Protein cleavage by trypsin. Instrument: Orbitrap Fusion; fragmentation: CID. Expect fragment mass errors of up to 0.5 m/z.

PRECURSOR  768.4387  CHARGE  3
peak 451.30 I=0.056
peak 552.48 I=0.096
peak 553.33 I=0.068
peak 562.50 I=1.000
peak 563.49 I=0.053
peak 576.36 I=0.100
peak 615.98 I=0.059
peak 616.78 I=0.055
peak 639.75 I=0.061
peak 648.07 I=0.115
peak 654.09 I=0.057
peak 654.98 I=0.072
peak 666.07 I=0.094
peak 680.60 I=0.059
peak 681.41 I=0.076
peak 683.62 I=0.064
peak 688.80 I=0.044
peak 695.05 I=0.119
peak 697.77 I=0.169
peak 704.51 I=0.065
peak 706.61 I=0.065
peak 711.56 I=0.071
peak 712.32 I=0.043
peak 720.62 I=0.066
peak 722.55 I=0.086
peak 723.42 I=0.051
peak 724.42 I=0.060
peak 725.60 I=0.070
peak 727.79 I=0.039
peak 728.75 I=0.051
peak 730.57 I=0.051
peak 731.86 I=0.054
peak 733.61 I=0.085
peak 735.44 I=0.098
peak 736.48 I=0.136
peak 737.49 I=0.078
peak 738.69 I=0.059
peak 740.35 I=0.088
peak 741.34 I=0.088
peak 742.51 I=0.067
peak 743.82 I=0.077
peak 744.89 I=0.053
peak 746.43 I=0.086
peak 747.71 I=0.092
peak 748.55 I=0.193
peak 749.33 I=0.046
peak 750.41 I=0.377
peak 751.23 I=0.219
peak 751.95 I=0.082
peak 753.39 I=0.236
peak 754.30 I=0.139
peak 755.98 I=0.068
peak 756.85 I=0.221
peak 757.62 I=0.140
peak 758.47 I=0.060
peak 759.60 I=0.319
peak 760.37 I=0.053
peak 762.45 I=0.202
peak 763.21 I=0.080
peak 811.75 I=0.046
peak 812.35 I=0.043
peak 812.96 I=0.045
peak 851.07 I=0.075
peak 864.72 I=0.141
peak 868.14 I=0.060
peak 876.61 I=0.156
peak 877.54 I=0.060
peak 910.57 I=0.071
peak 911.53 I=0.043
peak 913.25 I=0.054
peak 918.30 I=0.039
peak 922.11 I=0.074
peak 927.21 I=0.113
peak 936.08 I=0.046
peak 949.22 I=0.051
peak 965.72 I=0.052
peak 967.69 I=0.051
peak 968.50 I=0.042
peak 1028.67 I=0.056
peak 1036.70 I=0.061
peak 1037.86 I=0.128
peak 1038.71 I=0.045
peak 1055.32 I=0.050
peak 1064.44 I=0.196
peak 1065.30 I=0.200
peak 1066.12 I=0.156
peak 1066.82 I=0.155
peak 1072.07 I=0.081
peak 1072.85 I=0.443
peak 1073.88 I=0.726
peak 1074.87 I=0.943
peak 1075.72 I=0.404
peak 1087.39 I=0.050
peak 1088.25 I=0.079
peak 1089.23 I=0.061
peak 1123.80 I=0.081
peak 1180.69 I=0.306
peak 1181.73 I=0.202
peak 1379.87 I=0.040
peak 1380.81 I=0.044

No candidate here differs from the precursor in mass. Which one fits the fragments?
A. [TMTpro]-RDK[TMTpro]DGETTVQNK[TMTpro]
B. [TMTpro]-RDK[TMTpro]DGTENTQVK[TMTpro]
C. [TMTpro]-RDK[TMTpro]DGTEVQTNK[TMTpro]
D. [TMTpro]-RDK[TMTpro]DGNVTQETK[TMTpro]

D, that is, [TMTpro]-RDK[TMTpro]DGNVTQETK[TMTpro].

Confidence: 99%
Labelled peaks: 451.30 y1+, 552.48 y2+, 681.41 y3+, 910.57 y5+, 864.72 y10++, 922.11 y11++, 576.36 b2+, 648.07 b6++, 697.77 b7++, 876.61 b10++, 927.21 b11++, 562.50 y7++ or b4++, 1123.80 b4+ or y7+, 1180.69 y8+ or b5+, 762.45 precursor-H2O+++, 911.53 y5+ M+1